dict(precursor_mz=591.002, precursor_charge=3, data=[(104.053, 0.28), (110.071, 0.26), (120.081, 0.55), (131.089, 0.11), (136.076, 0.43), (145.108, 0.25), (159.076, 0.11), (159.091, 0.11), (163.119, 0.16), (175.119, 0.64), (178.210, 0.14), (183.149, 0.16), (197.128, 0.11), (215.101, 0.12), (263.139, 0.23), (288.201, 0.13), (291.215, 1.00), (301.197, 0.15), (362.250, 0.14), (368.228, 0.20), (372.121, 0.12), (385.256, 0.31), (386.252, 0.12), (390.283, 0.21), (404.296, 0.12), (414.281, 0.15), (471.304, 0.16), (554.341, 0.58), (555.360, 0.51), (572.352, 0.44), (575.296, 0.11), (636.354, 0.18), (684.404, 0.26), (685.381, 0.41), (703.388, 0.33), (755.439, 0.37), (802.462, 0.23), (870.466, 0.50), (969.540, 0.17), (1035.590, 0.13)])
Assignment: (+144.10)-GVIGTMVVN(+0.98)AEGIPIR, 0.99
Modifications: an iTRAQ 4-plex tag on the N-terminus and deamidation on N9
Backbone bonds with an ion: 13 of 15
Species: Mus musculus
Peak annotations: 175.119 -> y1 | 288.201 -> y2 | 385.256 -> y3 | 555.360 -> y5 | 684.404 -> y6 | 755.439 -> y7 | 870.466 -> y8 | 969.540 -> y9 | 301.197 -> b2 | 414.281 -> b3 | 471.304 -> b4 | 572.352 -> b5 | 703.388 -> b6 | 802.462 -> b7 | 368.228 -> y3-NH3 | 554.341 -> b5-H2O | 685.381 -> b6-H2O | 159.076 -> int(GT) | 215.101 -> int(VN(+0.98)) | 104.053 -> imm M | 145.108 -> intact tag

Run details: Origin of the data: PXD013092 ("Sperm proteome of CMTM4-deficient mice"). This sample is of Mus musculus origin. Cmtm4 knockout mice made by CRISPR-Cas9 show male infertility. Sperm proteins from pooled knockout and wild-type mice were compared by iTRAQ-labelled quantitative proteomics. Recorded for this sample: material: sperm; itraq mix: Cmtm4 knockout and wild type. The proteins were cleaved with trypsin. What were the spectra measured on? Q Exactive.